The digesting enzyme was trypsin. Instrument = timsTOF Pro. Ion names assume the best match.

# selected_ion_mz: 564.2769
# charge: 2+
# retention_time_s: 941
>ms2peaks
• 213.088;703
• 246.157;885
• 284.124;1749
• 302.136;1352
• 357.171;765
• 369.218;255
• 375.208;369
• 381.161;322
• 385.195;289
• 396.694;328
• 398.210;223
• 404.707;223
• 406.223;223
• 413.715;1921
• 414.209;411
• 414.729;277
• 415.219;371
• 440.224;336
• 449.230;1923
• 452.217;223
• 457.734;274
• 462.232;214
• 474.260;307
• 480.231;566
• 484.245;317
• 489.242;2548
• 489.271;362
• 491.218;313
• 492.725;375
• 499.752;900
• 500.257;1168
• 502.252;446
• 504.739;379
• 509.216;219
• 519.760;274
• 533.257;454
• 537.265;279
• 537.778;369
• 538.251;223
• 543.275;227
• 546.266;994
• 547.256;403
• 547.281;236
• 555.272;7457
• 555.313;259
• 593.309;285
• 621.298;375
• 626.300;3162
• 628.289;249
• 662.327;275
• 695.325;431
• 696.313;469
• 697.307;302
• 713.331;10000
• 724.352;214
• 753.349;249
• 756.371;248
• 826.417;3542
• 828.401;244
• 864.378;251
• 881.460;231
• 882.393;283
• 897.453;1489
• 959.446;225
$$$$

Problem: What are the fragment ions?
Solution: y6 = 713.331; parent-H2O++ = 555.272; y7 = 826.417; y5 = 626.300; y4 = 489.242; y8++ = 449.230; y7++ = 413.715; b3-H2O = 284.124; y8 = 897.453; b3 = 302.136; y9++ = 499.752; y2 = 246.157; y6++ = 357.171; b2-H2O = 213.088; y6-NH3 = 696.313; b5 = 502.252; y6-H2O = 695.325; b6-H2O = 621.298; b4 = 415.219; y8-H2O++ = 440.224; b5-H2O = 484.245; b8 = 882.393; b8-H2O = 864.378; b7 = 753.349; y7-H2O++ = 404.707

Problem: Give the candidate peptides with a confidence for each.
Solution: {"ETAISHNEAR": 0.99}

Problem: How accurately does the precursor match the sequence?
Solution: The calculated m/z equals 564.2756; accordingly, the error equals +2.3 ppm.

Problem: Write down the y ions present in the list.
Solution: y2, y4, y5, y6, y7, y8 and y9.

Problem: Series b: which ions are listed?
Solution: b3, b4, b5, b7 and b8.